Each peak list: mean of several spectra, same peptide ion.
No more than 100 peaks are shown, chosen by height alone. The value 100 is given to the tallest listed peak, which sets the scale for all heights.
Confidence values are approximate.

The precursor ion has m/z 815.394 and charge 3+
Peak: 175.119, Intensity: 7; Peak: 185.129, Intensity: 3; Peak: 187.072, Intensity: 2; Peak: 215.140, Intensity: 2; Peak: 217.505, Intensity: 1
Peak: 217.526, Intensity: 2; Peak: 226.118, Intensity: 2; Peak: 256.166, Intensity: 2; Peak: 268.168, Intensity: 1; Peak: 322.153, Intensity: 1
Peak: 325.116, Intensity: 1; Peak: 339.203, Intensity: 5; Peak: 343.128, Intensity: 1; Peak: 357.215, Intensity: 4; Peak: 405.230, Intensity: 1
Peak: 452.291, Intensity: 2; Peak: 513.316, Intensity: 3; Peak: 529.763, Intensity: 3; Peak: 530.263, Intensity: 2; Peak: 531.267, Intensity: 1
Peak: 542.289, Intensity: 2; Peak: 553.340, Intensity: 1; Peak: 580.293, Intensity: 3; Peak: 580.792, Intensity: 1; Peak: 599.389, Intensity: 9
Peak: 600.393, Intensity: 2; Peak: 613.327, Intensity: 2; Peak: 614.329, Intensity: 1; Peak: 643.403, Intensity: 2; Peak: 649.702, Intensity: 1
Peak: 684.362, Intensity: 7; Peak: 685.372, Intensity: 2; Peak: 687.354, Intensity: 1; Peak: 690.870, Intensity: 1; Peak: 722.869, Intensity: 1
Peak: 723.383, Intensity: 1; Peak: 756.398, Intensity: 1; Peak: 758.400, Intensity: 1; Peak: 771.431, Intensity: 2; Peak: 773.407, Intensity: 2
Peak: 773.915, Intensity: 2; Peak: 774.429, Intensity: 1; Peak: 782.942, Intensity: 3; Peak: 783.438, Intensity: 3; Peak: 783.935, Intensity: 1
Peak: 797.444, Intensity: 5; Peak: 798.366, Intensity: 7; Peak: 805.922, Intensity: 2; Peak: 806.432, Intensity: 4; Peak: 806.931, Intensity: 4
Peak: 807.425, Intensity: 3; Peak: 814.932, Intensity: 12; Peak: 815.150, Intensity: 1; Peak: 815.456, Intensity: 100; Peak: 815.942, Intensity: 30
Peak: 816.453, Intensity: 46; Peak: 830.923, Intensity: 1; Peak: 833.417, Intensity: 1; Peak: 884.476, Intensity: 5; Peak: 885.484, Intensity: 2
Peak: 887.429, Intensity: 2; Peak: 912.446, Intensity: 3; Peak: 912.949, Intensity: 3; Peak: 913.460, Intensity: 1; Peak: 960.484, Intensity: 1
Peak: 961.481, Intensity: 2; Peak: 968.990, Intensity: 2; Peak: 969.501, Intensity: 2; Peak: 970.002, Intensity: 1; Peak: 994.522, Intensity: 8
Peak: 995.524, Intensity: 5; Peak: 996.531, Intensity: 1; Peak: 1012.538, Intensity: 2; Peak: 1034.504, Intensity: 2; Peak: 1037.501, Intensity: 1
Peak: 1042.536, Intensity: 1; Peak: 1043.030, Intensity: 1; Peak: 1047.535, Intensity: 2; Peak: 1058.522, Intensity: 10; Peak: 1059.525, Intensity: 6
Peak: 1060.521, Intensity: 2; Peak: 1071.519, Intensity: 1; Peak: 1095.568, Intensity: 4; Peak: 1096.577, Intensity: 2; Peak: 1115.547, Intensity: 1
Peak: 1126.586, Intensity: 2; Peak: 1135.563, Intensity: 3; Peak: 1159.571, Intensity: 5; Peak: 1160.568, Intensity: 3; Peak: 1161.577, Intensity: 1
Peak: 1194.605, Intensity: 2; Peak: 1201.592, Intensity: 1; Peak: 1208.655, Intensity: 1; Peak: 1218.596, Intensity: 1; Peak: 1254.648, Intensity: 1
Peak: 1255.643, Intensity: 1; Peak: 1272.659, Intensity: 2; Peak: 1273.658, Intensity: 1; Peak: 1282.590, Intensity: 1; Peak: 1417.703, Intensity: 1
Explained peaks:
175.119,y1
405.230,y3
542.289,y4
613.327,y5
684.362,y6
797.444,y7
884.476,y8
1012.538,y9
1126.586,y10
1254.648,y11
1417.703,y12
773.407,y13²⁺
830.923,y14²⁺
912.446,y15²⁺
968.990,y16²⁺
1042.536,y17²⁺
187.072,b2
994.522,y9-H2O
960.484,y16-NH3²⁺
343.128,b4-H2O
256.166,int. IAA
614.329,y5 isotope
685.372,y6 isotope
773.915,y13²⁺ isotope
774.429,y13²⁺ 2nd isotope
885.484,y8 isotope
912.949,y15²⁺ isotope
913.460,y15²⁺ 2nd isotope
969.501,y16²⁺ isotope
970.002,y16²⁺ 2nd isotope
995.524,y9-H2O isotope
996.531,y9-H2O 2nd isotope
1043.030,y17²⁺ isotope
1255.643,y11 isotope
ID: ADSSFLYDKYQNQSIAAHVMR (secure)
Modified residues: none | Bonds covered: 17 of 20 | Source protein: Probable diguanylate cyclase DgcJ (dgcJ, P76237) | Position in protein: 46-66 | Taxon: Escherichia coli

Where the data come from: The sample analysed here came from Escherichia coli. The spectra were recorded with HCD fragmentation.